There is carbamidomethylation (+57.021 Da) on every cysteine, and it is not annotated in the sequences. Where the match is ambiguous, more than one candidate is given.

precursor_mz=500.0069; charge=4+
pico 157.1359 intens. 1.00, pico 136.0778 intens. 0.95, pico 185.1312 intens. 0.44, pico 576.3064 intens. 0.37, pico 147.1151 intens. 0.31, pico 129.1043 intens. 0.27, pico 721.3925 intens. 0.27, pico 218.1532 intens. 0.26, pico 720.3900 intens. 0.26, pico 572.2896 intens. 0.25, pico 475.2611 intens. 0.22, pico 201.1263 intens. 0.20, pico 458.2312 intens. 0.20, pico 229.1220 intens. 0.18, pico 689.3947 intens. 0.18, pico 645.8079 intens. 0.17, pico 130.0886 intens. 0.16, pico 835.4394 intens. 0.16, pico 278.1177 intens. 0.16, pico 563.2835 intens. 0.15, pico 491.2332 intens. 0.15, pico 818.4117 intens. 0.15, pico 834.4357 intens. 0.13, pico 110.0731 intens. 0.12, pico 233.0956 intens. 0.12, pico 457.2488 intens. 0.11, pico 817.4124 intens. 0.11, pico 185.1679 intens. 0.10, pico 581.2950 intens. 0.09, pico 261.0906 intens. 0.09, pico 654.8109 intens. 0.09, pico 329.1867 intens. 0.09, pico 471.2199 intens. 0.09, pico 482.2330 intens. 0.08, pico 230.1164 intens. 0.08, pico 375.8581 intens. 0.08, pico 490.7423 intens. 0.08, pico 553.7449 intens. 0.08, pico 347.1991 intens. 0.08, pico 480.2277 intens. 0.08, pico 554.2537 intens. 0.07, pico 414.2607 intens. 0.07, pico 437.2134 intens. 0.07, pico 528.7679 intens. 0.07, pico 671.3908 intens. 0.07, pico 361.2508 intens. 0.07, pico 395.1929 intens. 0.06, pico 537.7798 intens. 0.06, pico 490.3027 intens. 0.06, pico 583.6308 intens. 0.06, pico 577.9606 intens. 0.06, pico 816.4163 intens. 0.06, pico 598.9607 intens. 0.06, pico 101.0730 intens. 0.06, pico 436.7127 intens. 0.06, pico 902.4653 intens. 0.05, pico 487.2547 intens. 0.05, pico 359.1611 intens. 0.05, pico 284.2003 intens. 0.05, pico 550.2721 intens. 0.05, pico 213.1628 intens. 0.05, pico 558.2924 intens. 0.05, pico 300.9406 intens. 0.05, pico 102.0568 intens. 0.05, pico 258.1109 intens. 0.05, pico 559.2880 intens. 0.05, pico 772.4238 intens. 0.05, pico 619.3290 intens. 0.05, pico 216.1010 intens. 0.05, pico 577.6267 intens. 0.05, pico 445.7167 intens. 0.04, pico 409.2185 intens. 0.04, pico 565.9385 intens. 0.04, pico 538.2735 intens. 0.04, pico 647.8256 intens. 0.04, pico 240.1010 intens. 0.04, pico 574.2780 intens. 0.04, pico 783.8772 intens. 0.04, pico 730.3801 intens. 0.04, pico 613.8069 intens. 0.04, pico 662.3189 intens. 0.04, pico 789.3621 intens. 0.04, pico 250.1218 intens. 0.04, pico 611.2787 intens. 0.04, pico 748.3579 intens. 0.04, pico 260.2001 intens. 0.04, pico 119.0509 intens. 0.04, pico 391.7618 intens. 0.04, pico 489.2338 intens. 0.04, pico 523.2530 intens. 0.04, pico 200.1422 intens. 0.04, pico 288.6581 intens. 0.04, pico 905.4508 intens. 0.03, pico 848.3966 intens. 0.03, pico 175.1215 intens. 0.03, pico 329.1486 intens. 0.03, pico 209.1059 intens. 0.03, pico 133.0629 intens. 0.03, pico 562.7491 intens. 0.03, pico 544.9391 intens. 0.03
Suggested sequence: ALVEAHHSQTSM[+15.9949]LTQEAK
How sure: high, 99%
Modifications: oxidation on M12
Elemental formula: C83H137N25O30S
Calculated mass: 1995.9684 Da
Mass error: +15.1 ppm
Intensity explained: 56%
Bonds covered: 11 of 17
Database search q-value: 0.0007
Protein: PTS lactose/cellobiose transporter subunit IIA (CKN69_01830, A0A4R9CKQ2)
Protein positions: 49-66
Taxon: Carnobacterium divergens
Observed mass: 1995.998 Da
Residues whose order the peaks leave open: A1-L2, E4-Q9
Assignments: 147.12 -> y1; 218.15 -> y2; 347.20 -> y3; 475.26 -> y4; 576.31 -> y5; 288.66 -> y5²⁺; 689.39 -> y6; 185.13 -> b2; 284.20 -> b3; 487.25 -> b9²⁺; 537.78 -> b10²⁺; 581.30 -> b11²⁺; 654.81 -> b12²⁺; 129.10 -> y1-H2O; 130.09 -> y1-NH3; 200.14 -> y2-H2O; 201.13 -> y2-NH3; 329.19 -> y3-H2O; 457.25 -> y4-H2O; 458.23 -> y4-NH3; 558.29 -> y5-H2O; 559.29 -> y5-NH3; 671.39 -> y6-H2O; 818.41 -> y7-H2O; 905.45 -> y8-H2O; 748.36 -> y13-H2O²⁺; 783.88 -> y14-H2O²⁺; 848.40 -> y15-H2O²⁺; 528.77 -> b10-H2O²⁺; 572.29 -> b11-H2O²⁺; 645.81 -> b12-H2O²⁺; 157.14 -> a2; 185.17 -> internal LV-CO; 209.11 -> internal AH; 213.16 -> internal LV; 216.10 -> internal SQ; 229.12 -> internal VE; 230.12 -> internal QT; 240.10 -> internal QE-H2O; 258.11 -> internal QE; 329.15 -> internal QEA; 359.16 -> internal TQE; 101.07 -> Imm-Q; 102.06 -> Imm-E; 110.07 -> Imm-H

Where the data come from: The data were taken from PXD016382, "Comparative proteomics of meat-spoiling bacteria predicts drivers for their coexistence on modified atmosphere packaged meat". Experimental condition: material: bacterial cells; medium: meat simulation medium; time: exponential growth phase. The protease here was trypsin. The fragmentation method was HCD, and the measurements were made on Q Exactive HF-X.